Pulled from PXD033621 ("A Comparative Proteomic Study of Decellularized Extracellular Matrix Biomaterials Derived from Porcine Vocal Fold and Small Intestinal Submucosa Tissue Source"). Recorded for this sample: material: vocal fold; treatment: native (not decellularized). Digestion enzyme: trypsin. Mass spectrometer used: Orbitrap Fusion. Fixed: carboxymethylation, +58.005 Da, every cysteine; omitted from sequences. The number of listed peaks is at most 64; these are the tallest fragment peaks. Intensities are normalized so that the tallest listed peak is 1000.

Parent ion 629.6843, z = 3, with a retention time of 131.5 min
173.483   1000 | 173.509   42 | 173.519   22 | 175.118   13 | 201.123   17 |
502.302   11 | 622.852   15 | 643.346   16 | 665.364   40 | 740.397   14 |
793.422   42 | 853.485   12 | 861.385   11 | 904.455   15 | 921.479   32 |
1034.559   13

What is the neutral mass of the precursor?
Applying (m/z − 1.00728) × 3 yields 1886.031 Da.

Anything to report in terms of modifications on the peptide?
Negative.

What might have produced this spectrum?
WTELLPLLQQYEVVR [very high, 99%]

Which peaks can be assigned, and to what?
y1 (175.118); y4 (502.302); y10 2+ (622.852); b5 (643.346); y5 (665.364); b6 (740.397); y6 (793.422); b7 (853.485); y7-NH3 (904.455); y7 (921.479); y8 (1034.559)

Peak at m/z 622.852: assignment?
Ion y10 2+ is the peak at m/z 622.852: the last 10 residues (PLLQQYEVVR), charge 2+.

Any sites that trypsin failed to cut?
No, none.

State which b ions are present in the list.
b5, b6 and b7.